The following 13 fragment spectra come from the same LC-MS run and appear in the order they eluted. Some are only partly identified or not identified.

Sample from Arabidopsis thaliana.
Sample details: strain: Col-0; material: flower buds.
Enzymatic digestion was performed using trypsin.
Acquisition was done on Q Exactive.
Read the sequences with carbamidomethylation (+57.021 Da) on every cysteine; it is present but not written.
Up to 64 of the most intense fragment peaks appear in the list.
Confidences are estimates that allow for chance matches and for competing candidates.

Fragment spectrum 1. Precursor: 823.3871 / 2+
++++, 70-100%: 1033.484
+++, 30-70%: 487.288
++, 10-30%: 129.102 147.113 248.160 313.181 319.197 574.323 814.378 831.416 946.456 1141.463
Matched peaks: 147.11 y1; 248.16 y2; 319.20 y3; 487.29 y5; 574.32 y6; 831.42 y9; 946.46 y10; 1033.48 y11; 129.10 y1-18; 1141.46 b12-18; 814.38 precursor-18(2+)
Interpretation: (pyro)-QSTQGKSDGEASPAATK
Estimated confidence: firm
Competing matches: nothing close
Protein match: NAD(P)H-quinone oxidoreductase subunit O, chloroplastic (ndhO, Q9S829)
Taxon: Arabidopsis thaliana

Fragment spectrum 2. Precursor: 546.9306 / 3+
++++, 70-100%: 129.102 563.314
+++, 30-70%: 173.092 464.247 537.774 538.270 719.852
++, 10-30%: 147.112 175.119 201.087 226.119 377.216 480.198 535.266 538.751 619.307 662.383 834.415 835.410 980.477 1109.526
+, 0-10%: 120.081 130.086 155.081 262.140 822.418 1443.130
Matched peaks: 175.12 y1; 377.22 y3; 464.25 y4; 563.31 y5; 662.38 y6; 822.42 y7; 980.48 y9; 1109.53 y10; 719.85 y13(2+); 201.09 b2; 480.20 b9-18(2+); 173.09 a2
Interpretation: AESNKEGTCVVSTTR
Estimated confidence: firm
Competing matches: nothing close

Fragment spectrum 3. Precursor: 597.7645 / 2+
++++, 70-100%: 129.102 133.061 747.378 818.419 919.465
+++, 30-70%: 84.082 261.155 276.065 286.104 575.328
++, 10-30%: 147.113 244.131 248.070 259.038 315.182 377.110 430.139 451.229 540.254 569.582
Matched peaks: 147.11 y1; 261.16 y2; 575.33 y4; 747.38 y6; 818.42 y7; 919.47 y8; 540.25 y9(2+); 276.07 b2; 377.11 b3; 129.10 y1-18; 244.13 y2-17; 451.23 y8-18(2+); 430.14 b4-18; 248.07 a2; 315.18 int(WK); 84.08 imm K-17
Interpretation: DCTAGDWKNK
Estimated confidence: firm
Competing matches: nothing close

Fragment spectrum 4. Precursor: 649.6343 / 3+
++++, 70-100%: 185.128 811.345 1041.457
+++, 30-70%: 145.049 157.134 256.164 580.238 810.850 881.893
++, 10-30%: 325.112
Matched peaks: 1041.46 y10; 810.85 y15(2+); 881.89 y17(2+); 185.13 b2; 256.16 b3; 157.13 a2; 580.24 int(PDTEH)
Interpretation: ALAAPDTEHPNGTEGHDSK
Estimated confidence: tentative
Competing matches: nothing close

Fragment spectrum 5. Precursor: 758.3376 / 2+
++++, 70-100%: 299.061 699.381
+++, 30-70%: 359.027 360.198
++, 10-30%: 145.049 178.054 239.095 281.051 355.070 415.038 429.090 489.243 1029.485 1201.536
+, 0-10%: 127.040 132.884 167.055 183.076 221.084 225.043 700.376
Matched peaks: 360.20 y3; 489.24 y4; 699.38 y6; 1029.49 y9; 1201.54 y11; 183.08 b2-18
Interpretation: EANGDDSQPLEGQR
Estimated confidence: good
Competing matches: nothing close

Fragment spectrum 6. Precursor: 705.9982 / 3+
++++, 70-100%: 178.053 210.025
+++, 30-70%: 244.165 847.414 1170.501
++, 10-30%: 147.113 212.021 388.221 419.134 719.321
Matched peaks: 147.11 y1; 244.17 y2; 388.22 y4; 719.32 y7; 847.41 y8; 1170.50 b10
Interpretation: (ac)-AAVNRDNEEEVKTDDGSPK
Estimated confidence: good
Competing matches: nothing close

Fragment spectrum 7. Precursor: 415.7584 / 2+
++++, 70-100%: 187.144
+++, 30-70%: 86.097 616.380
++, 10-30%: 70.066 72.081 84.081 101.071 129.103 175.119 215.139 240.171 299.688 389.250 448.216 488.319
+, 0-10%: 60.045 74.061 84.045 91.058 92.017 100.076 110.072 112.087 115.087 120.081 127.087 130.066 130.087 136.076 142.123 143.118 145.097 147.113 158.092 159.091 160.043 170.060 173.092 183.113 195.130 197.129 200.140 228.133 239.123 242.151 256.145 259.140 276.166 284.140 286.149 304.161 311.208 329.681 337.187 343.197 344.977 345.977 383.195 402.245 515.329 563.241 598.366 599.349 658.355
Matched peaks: 175.12 y1; 276.17 y2; 389.25 y3; 488.32 y4; 616.38 y5; 215.14 b2; 343.20 b3; 158.09 y1-17; 259.14 y2-17; 598.37 y5-18; 599.35 y5-17; 299.69 y5-18(2+); 197.13 b2-18; 74.06 a1; 187.14 a2; 200.14 int(QV-28); 228.13 int(QV); 242.15 int(IQ); 72.08 imm V; 84.05 imm Q-17; 86.10 imm L/I; 101.07 imm Q; 112.09 imm R-17
Interpretation: TIQVITR
Estimated confidence: good
Competing matches: nothing close
Protein match: Subtilisin-like protease SBT1.6 (SBT1.6, O49607)
Taxon: Arabidopsis thaliana

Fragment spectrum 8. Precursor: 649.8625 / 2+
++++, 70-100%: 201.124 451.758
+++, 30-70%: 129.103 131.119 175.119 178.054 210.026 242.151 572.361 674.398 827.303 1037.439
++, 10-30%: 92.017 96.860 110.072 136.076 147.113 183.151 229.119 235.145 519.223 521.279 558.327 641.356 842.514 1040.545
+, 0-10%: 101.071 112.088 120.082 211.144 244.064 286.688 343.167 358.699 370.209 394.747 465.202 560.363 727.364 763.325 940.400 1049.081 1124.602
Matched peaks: 175.12 y1; 572.36 y4; 242.15 b2; 370.21 b3; 727.36 b6; 1124.60 b9; 1040.55 y8-17; 641.36 precursor-17(2+); 101.07 imm Q; 112.09 imm R-17
Interpretation: LQQELDQLRR
Estimated confidence: good
Competing matches: nothing close
Protein match: Vesicle-associated protein 1-2 (PVA12, Q9SHC8)
Taxon: Arabidopsis thaliana

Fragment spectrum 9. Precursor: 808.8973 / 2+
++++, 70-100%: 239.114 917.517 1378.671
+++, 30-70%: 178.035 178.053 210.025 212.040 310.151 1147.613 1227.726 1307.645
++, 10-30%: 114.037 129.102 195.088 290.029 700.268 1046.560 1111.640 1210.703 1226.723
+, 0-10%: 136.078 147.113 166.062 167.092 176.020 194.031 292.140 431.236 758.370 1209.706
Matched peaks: 431.24 y4; 917.52 y8; 1046.56 y9; 1147.61 y10; 1307.65 y11; 1378.67 y12; 758.37 y13(2+); 239.11 b2; 310.15 b3; 700.27 b6; 292.14 b3-18; 136.08 imm Y
Interpretation: THACTEPYIIAANR
Estimated confidence: firm
Competing matches: nothing close

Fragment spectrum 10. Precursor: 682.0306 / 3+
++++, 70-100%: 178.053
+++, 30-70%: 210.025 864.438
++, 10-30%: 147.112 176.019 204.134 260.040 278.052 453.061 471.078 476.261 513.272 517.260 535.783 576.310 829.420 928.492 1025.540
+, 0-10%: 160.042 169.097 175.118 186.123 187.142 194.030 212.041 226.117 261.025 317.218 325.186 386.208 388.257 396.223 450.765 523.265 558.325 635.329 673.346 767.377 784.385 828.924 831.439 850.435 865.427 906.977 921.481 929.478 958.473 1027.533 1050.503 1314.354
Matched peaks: 147.11 y1; 204.13 y2; 317.22 y3; 388.26 y4; 386.21 b6(2+); 535.78 b9(2+); 635.33 b12(2+); 828.92 b16(2+); 864.44 b17(2+); 186.12 y2-18; 784.39 b15-18(2+); 829.42 b16(2+) M+1
Interpretation: IRERTDALDAAGNTTAAIGK
Estimated confidence: good
Competing matches: nothing close

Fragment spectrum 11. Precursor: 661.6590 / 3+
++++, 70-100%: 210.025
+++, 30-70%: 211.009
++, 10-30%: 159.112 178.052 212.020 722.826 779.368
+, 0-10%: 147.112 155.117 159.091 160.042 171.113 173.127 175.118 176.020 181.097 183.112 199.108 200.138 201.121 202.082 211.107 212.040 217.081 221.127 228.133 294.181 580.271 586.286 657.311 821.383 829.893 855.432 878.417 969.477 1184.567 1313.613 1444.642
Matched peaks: 175.12 y1; 580.27 y4; 855.43 y6; 969.48 y7; 1184.57 y9; 1313.61 y10; 657.31 y10(2+); 1444.64 y11; 722.83 y11(2+); 779.37 y12(2+); 829.89 y13(2+); 878.42 y14(2+); 228.13 b2; 821.38 y13-17(2+); 211.11 b2-17; 200.14 a2
Interpretation: LNPTLMESQNFKEFER
Estimated confidence: firm
Competing matches: nothing close

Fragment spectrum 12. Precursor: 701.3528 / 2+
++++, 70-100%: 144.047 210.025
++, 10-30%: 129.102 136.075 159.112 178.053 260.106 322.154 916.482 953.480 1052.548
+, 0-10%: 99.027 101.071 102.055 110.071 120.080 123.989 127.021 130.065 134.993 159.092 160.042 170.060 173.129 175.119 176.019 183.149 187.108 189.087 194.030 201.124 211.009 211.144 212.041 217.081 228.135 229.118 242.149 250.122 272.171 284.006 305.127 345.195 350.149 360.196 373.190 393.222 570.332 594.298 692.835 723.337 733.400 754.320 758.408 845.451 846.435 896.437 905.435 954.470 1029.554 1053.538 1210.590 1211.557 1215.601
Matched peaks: 175.12 y1; 272.17 y2; 570.33 y5; 733.40 y6; 953.48 y8; 1052.55 y9; 1215.60 y10; 350.15 b2; 322.15 a2; 692.84 precursor-17(2+); 101.07 imm Q; 136.08 imm Y; 159.09 imm W
Interpretation: WYVGYYGIQPR
Estimated confidence: firm
Competing matches: nothing close
Protein match: UDP-glucuronate 4-epimerase 6 (GAE6, Q9LIS3)
Taxon: Arabidopsis thaliana

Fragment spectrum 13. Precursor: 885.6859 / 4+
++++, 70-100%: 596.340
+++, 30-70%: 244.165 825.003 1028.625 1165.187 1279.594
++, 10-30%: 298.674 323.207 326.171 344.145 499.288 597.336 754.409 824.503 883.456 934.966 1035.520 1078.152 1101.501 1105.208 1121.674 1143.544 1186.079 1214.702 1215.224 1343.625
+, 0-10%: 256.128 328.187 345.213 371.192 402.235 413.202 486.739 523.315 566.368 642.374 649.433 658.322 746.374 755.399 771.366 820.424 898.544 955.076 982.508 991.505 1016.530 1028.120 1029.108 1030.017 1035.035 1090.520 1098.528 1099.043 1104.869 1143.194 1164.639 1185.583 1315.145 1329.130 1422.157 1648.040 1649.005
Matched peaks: 402.24 y4; 499.29 y5; 596.34 y6; 298.67 y6(2+); 754.41 y8; 883.46 y9; 982.51 y10; 820.42 y16(2+); 934.97 y18(2+); 991.51 y19(2+); 1035.04 y20(2+); 1099.04 y21(2+); 344.15 b3; 486.74 b9(2+); 1101.50 b10; 1343.63 b12; 1185.58 b21(2+); 1279.59 b23(2+); 1329.13 b24(2+); 1422.16 b26(2+); 1090.52 y21-17(2+); 256.13 int(GTP); 371.19 int(LEQ); 1186.08 b21(2+) M+1
Interpretation: IDDMGGRINELEQSINDLRAEMGVEGTPPPASK
Estimated confidence: firm
Competing matches: nothing close